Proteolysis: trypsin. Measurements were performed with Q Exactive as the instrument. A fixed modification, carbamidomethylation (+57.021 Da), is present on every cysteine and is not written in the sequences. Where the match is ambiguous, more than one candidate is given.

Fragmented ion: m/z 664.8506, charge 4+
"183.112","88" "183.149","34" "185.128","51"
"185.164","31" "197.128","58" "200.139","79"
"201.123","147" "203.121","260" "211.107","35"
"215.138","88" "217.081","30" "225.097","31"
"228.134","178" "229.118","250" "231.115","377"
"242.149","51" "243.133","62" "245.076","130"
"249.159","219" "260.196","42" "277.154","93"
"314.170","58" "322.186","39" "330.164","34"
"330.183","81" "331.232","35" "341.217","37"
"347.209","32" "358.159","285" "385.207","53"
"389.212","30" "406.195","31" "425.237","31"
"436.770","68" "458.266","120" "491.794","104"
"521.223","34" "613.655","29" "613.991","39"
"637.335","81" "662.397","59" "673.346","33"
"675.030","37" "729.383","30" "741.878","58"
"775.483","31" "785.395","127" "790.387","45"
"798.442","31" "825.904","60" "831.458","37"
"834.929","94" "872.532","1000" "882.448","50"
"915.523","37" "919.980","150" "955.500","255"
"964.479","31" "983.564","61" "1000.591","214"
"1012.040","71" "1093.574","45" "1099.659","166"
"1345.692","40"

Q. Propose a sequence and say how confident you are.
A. LDEIYIAGLVSHSDLDDRAIEALK
Confidence: secure

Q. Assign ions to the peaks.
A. 260.196 (y(2)) | 331.232 (y(3)) | 915.523 (y(8)) | 458.266 (y(8)^2+) | 1345.692 (y(12)) | 673.346 (y(12)^2+) | 741.878 (y(13)^2+) | 785.395 (y(14)^2+) | 834.929 (y(15)^2+) | 919.980 (y(17)^2+) | 613.655 (y(17)^3+) | 955.500 (y(18)^2+) | 637.335 (y(18)^3+) | 1012.040 (y(19)^2+) | 675.030 (y(19)^3+) | 1093.574 (y(20)^2+) | 729.383 (y(20)^3+) | 229.118 (b(2)) | 358.159 (b(3)) | 211.107 (b(2)-18) | 201.123 (a(2)) | 330.164 (a(3)) | 242.149 (IAG internal) | 314.170 (AIE internal) | 341.217 (AGLV internal) | 385.207 (AIEA internal) | 406.195 (EIY internal) | 521.223 (DEIY internal) | 613.991 (y(17)^3+ iso1)

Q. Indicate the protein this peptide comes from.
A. Synaptotagmin binding, cytoplasmic RNA interacting protein, like (SYNCRIP, A0A671YXQ6), residues 70 to 93.

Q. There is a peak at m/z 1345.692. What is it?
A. m/z 1345.692 is assigned as y(12), that is, the last 12 residues (SDLDDRAIEALK), charge 1+.

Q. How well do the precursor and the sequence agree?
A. We calculate m/z 664.8512, so the error is -0.9 ppm.